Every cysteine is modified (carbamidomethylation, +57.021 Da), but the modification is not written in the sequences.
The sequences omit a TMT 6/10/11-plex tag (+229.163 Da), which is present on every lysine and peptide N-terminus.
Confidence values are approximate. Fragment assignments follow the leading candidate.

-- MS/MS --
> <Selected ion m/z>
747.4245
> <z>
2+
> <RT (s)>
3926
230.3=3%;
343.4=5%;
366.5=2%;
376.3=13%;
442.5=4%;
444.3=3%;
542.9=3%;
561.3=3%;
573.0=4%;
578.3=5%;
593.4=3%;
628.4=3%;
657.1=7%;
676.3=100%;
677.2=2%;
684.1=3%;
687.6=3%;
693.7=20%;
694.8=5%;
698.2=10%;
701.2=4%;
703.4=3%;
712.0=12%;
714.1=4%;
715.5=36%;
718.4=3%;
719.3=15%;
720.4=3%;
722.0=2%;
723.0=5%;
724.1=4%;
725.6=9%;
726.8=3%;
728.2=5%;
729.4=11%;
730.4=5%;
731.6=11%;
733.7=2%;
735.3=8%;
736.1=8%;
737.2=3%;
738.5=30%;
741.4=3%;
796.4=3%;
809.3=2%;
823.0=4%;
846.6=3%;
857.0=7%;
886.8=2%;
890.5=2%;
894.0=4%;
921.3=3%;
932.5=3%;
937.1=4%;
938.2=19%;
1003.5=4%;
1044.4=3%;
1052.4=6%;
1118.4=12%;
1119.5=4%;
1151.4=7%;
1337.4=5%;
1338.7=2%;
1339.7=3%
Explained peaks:
y1 376.3
y6 921.3
y7 1052.4
y8 1151.4
b7 1003.5
b8 1118.4
parent-H2O^2 738.5
b8 13C 1119.5
Putative peptide: LVMNQSTDK
Reliability: very likely
PTMs: only the fixed ones
Elemental formula: C58[13C]8H114N14[15N]2O20S
Explained intensity: 16%
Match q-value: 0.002
Measured neutral mass: 1492.834 Da
Residues the ladder does not order: N4-T7

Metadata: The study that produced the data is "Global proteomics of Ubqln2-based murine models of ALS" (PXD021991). Organisms in this study: Homo sapiens and Mus musculus. Recorded for this sample: material: hippocampus; tmt channels: Ubqln2 knockout and wild type littermates mixed; method: TMT10-plex SPS-MS3, Orbitrap Fusion; fraction: 12. The digestion used trypsin. The fragments were produced by CID. Low-resolution MS/MS; allow 0.5 m/z on fragment masses.